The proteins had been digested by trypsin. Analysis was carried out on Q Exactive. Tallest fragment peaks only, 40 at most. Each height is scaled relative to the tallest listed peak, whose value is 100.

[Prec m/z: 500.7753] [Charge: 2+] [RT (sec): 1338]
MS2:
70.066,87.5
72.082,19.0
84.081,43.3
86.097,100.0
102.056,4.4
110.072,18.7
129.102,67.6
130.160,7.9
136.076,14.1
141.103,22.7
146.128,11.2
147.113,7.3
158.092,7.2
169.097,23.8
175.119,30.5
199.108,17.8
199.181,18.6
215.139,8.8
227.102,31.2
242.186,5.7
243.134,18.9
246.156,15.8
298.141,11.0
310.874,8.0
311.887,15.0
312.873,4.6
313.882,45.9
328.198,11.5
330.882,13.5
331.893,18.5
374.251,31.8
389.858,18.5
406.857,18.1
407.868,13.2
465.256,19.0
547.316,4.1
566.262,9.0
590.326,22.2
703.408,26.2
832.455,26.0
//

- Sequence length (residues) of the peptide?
  Its length is 9 residues.

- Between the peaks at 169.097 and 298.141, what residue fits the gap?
  Here the gap is 129.044, a match for glutamate (E) with its residue mass of 129.043.

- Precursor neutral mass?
  It comes to 999.536 Da, via (m/z − 1.00728) × 2.

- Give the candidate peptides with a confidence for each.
  * APEITDARK: very strong

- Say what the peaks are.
  70.066 immonium P | 84.081 immonium K-NH3 | 86.097 immonium L/I | 102.056 immonium E | 129.102 y1-H2O | 141.103 a2 | 147.113 y1 | 169.097 b2 | 199.108 PE-CO internal | 215.139 IT internal | 227.102 PE internal | 243.134 EI internal | 298.141 b3 | 374.251 y3 | 465.256 y8^2 | 590.326 y5 | 703.408 y6 | 832.455 y7

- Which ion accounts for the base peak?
  The ion immonium L/I gives the peak at m/z 86.097; it corresponds to the immonium ion of leucine or isoleucine.